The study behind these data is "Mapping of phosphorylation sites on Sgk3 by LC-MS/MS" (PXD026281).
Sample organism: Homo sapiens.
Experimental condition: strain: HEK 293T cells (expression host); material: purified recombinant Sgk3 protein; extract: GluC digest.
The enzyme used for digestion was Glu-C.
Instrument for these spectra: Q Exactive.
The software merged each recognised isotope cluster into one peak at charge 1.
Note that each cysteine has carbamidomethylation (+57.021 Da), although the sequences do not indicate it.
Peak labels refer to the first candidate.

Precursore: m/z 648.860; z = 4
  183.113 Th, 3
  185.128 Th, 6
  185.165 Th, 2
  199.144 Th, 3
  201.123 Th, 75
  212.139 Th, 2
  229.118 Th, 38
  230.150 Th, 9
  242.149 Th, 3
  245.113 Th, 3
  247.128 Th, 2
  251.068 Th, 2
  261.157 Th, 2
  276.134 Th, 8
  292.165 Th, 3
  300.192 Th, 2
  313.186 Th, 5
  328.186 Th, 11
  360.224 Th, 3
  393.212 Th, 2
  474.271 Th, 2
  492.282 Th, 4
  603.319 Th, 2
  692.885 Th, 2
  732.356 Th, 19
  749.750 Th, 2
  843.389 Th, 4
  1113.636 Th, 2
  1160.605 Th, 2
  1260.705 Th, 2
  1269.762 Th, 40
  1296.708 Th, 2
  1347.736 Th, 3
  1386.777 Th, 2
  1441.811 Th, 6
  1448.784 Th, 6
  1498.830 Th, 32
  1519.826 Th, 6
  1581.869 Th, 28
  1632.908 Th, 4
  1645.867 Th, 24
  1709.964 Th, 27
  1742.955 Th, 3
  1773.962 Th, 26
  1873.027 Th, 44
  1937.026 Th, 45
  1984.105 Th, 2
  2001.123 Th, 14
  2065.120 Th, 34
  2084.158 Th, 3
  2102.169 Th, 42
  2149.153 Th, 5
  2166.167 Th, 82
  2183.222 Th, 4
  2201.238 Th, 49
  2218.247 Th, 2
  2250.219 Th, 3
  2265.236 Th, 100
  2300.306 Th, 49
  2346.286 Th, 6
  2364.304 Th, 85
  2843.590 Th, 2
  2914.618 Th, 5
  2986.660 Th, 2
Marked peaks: 247.13 y2 +VE | 1269.76 y11 | 1441.81 y13 +GD | 1498.83 y14 +G | 1645.87 y15 +M[Oxidation] | 1773.96 y16 +K | 1937.03 y17 +Y | 2065.12 y18 +K | 2166.17 y19 +T | 2265.24 y20 +V | 2364.30 y21 +V | 229.12 b2 +DL | 328.19 b3 +V | 2346.29 b21 | 1581.87 y15-CH4SO | 1709.96 y16-CH4SO | 1873.03 y17-CH4SO | 2001.12 y18-CH4SO | 2102.17 y19-CH4SO | 2149.15 y19-NH3 | 2201.24 y20-CH4SO | 2300.31 y21-CH4SO | 201.12 a2 | 300.19 a3 | 1296.71 precursor 2+ | 185.13 int(IA) | 199.14 int(VV) | 212.14 int(TK-H2O) | 230.15 int(TK) | 292.17 int(KY) | 393.21 int(TKY) | 492.28 int(VTKY)
Interpretation: DLVVTKYKM[Oxidation]GGDIANRVLRSLVE (99%)
Elemental formula: C113H194N32O35S
Intensity explained: 89%
Cleavages seen: 11 of 22
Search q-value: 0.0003
Organism: Homo sapiens
Precursor neutral mass: 2591.411 Da
Order not shown by the fragments: D1-L2, G11-D12, I13-L21, V22-E23